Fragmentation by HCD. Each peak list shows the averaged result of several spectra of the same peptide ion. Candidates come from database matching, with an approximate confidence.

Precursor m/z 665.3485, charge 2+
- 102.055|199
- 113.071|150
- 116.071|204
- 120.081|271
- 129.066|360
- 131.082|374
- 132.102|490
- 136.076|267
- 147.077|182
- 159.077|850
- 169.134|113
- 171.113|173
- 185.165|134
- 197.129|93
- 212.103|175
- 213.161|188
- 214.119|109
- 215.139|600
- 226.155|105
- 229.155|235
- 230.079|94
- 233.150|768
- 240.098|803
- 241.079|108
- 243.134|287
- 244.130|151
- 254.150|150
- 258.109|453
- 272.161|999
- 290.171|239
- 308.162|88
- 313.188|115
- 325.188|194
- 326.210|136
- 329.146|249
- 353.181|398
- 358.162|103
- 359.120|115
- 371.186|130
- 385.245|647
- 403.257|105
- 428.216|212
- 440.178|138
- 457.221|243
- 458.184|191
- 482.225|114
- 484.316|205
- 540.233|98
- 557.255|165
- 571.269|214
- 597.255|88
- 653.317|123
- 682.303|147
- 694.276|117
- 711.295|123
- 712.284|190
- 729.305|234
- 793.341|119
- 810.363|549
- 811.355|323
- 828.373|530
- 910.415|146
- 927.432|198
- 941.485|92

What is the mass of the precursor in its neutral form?
From (m/z − 1.00728) × 2 we get 1328.682 Da.

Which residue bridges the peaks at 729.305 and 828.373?
The residue mass of valine (V) is 99.068, which matches the gap of 99.068.

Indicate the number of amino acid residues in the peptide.
Its length is 12 residues.

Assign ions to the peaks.
132.10 -> y1; 233.15 -> y2; 290.17 -> y3; 403.26 -> y4; 258.11 -> b2; 729.31 -> b6; 828.37 -> b7; 927.43 -> b8; 215.14 -> y2-H2O; 272.16 -> y3-H2O; 385.25 -> y4-H2O; 484.32 -> y5-H2O; 941.49 -> y9-H2O; 240.10 -> b2-H2O; 241.08 -> b2-NH3; 353.18 -> b3-H2O; 482.23 -> b4-H2O; 597.26 -> b5-H2O; 711.30 -> b6-H2O; 712.28 -> b6-NH3; 810.36 -> b7-H2O; 811.36 -> b7-NH3; 910.42 -> b8-NH3; 102.06 -> a1; 131.08 -> internal GT-CO; 159.08 -> internal GT; 171.11 -> internal LG; 185.17 -> internal VL-CO; 213.16 -> internal VL; 214.12 -> internal NV; 230.08 -> internal DN; 243.13 -> internal LE; 313.19 -> internal NVV; 329.15 -> internal DNV; 358.16 -> internal LED; 359.12 -> internal EDN; 371.19 -> internal QLE; 428.22 -> internal DNVV; 458.18 -> internal EDNV

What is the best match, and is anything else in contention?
{"EQLEDNVVLGTL": 0.99}

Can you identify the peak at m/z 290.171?
For m/z 290.171, the assignment is y3: the last 3 residues (GTL), charge 1+.

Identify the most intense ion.
The ion observed at m/z 272.161 is y3-H2O. It represents the last 3 residues (GTL), charge 1+ after loss of water.

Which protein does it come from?
Phosphate acetyltransferase (pta, P0A9M8), residues 488 to 499.